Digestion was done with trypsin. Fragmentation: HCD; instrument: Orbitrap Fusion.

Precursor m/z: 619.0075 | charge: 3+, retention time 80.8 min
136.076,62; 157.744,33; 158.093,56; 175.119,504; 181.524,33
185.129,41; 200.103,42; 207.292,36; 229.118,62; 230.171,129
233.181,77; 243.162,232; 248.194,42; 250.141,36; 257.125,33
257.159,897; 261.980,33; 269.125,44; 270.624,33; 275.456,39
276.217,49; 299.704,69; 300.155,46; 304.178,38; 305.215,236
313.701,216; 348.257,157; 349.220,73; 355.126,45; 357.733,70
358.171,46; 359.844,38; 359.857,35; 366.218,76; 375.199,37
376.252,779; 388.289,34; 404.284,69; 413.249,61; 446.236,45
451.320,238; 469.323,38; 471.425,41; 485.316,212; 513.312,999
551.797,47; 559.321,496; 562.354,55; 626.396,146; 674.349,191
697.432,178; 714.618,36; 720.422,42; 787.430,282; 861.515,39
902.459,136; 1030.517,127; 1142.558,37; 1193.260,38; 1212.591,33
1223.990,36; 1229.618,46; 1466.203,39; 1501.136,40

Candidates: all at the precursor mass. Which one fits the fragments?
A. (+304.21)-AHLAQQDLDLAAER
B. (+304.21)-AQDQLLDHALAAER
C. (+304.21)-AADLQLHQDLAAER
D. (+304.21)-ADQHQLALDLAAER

Option A.

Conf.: 0.99
Annotation: 158.093 y1-NH3 | 175.119 y1 | 185.129 internal-LA | 200.103 internal-AQ | 229.118 internal-DL | 257.125 internal-QQ | 257.159 b2²⁺ | 300.155 internal-DLA | 305.215 cleaved tag | 313.701 b3²⁺ | 348.257 a1 | 349.220 b4²⁺ | 358.171 y3-NH3 | 375.199 y3 | 376.252 b1 | 413.249 b5²⁺ | 446.236 y4 | 485.316 a2 | 513.312 b2 | 559.321 y5 | 626.396 b3 | 674.349 y6 | 697.432 b4 | 787.430 y7 | 902.459 y8 | 1030.517 y9 | 1212.591 y11-NH3 | 1229.618 y11